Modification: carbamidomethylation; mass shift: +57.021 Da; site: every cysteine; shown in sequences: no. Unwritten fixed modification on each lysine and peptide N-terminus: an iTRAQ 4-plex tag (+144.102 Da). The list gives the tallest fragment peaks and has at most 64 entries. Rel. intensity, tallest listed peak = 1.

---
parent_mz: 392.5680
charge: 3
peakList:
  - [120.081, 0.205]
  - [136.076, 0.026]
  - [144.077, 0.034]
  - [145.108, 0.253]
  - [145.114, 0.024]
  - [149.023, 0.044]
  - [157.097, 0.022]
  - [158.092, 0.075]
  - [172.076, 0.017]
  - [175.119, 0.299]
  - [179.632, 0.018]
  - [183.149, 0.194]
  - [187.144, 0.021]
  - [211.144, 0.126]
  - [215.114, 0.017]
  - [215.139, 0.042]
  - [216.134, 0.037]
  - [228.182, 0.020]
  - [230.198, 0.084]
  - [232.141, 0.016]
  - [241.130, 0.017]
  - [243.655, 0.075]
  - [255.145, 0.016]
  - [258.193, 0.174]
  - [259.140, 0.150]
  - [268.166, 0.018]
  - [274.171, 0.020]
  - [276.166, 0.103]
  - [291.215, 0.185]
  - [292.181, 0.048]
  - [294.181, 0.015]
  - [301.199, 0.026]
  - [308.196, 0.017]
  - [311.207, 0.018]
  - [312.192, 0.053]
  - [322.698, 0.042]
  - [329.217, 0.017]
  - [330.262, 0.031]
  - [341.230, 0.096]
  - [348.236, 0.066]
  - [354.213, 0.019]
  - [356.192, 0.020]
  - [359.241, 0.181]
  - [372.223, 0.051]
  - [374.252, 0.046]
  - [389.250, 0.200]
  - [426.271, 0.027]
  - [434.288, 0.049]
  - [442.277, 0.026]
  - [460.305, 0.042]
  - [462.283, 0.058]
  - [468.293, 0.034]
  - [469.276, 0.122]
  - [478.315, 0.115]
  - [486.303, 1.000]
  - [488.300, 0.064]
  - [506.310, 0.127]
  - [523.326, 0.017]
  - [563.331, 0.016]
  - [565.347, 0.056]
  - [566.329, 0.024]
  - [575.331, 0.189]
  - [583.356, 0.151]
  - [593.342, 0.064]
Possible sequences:
* ITFSPPLTR	firm, 99%
PTMs: only the fixed ones
Formula: C52[13C]3H90N13[15N]O14
Theoretical neutral mass: 1174.6832 Da
Precursor error: -0.9 ppm
Backbone bonds with an ion: 8 of 8
Fragment matches:
175.119: y1
276.166: y2
389.250: y3
486.303: y4
243.655: y4(2+)
583.356: y5
292.181: y5(2+)
258.193: b1
359.241: b2
506.310: b3
593.342: b4
158.092: y1-NH3
259.140: y2-NH3
372.223: y3-NH3
468.293: y4-H2O
469.276: y4-NH3
565.347: y5-H2O
566.329: y5-NH3
341.230: b2-H2O
488.300: b3-H2O
575.331: b4-H2O
230.198: a1
478.315: a3
183.149: internal PL-CO
187.144: internal LT-CO
211.144: internal PL
215.139: internal LT
294.181: internal PLT-H2O
308.196: internal PPL
312.192: internal PLT
120.081: immonium F
145.108: whole tag

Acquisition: Species sampled: Mus musculus. Recorded for this sample: material: sperm; itraq mix: Cmtm4 knockout and wild type. Digestion: trypsin. For these measurements the instrument was Q Exactive.